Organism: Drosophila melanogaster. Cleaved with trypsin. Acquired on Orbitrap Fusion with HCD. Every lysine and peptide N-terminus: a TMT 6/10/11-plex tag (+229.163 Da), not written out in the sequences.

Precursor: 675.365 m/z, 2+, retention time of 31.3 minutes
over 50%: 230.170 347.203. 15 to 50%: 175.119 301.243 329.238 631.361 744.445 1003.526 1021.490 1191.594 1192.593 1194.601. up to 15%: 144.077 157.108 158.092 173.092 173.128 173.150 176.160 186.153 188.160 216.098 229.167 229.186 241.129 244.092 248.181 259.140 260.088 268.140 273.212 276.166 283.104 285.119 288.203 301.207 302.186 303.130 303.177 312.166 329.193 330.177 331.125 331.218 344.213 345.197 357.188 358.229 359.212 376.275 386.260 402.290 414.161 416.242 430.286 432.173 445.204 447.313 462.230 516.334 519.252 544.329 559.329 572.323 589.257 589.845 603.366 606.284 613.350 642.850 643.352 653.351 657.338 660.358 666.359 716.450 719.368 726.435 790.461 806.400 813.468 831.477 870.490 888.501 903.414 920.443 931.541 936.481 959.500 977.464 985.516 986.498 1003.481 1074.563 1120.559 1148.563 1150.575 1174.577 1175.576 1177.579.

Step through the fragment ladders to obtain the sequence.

A neutral mass of 1348.715 Da follows from the precursor at m/z 675.365 with charge 2+.

Reading from the C-terminal end, the y series starts at water plus a proton (19.018):
y1 175.119: +156.101 = R
y2 276.166: +101.047 = T
y3 347.203: +71.037 = A
y4 462.230: +115.027 = D
y5 519.252: +57.022 = G
y6 606.284: +87.032 = S
y7 719.368: +113.084 = L/I
y8 806.400: +87.032 = S
y9 920.443: +114.043 = N
y10 1021.490: +101.047 = T
End of the y ladder to MH+: 328.23 = V with the terminal +229.16

b ladder (N-terminus first), start = proton (1.007):
b1 329.238: +328.231 = V with the terminal +229.16
b2 430.286: +101.048 = T
b3 544.329: +114.043 = N
b4 631.361: +87.032 = S
b5 744.445: +113.084 = L/I
b6 831.477: +87.032 = S
b7 888.501: +57.024 = G
b8 1003.526: +115.025 = D
b9 1074.563: +71.037 = A
Delta mass, final b ion to full peptide (MH+ minus water): 257.15 = possibly R + T (order not shown)

The matched sequence, VTNSISGDATR, has a theoretical mass of 1348.715 Da. Telling L from I takes more than these masses.

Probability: 99%
Matched peaks: 157.108 is y1-H2O, 158.092 is y1-NH3, 173.092 is AT internal, 175.119 is y1, 216.098 is TN internal, 230.170 is tag ion, 244.092 is GDA internal, 259.140 is y2-NH3, 260.088 is SGD internal, 276.166 is y2, 285.119 is TNS-H2O internal, 301.243 is a1, 303.130 is TNS internal, 329.193 is y3-H2O, 329.238 is b1, 330.177 is y3-NH3, 331.125 is SGDA internal, 347.203 is y3, 402.290 is a2, 430.286 is b2, 445.204 is y4-NH3, 462.230 is y4, 516.334 is a3, 519.252 is y5, 544.329 is b3, 589.257 is y6-NH3, 603.366 is a4, 606.284 is y6, 613.350 is b4-H2O, 631.361 is b4, 666.359 is prec-H2O²⁺, 716.450 is a5, 719.368 is y7, 726.435 is b5-H2O, 744.445 is b5, 806.400 is y8, 813.468 is b6-H2O, 831.477 is b6, 870.490 is b7-H2O, 888.501 is b7, 903.414 is y9-NH3, 920.443 is y9, 985.516 is b8-H2O, 986.498 is b8-NH3, 1003.481 is y10-H2O, 1003.526 is b8, 1021.490 is y10, 1074.563 is b9